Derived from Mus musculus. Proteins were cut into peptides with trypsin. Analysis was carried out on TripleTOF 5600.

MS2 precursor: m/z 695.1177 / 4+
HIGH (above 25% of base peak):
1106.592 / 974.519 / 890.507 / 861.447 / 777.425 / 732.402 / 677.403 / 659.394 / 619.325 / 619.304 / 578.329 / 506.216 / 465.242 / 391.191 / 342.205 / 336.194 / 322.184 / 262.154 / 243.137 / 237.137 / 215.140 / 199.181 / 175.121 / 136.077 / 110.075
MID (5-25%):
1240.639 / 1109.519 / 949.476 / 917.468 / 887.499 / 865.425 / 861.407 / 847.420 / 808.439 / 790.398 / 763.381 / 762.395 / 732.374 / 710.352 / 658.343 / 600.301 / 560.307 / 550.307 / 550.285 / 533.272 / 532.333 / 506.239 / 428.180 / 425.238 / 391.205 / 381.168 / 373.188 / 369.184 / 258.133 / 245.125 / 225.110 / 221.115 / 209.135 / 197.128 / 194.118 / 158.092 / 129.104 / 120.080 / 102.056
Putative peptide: ELVVHVLDKQDHQYVIEILDESR (99%)
Calculated mass: 2776.4396 Da; Bond coverage: 12 of 22; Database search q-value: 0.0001; From protein: Tudor domain-containing protein 6 (Tdrd6, P61407); Residues whose order the peaks leave open: E1-L2, V4-H5, L7-V15
Ion assignments:
619.304  y5
215.140  a2
243.137  b2
262.154  y2
506.216  y4
391.191  y3
110.075  immonium H
342.205  b3
659.394  b6-H2O
237.137  int(VH)
861.447  y7
974.519  y8
732.402  y6
136.077  immonium Y
677.403  b6
578.329  b5
175.121  y1
762.395  b13-H2O++
245.125  y2-NH3
373.188  y3-H2O
887.499  b8-H2O
102.056  a1
158.092  y1-NH3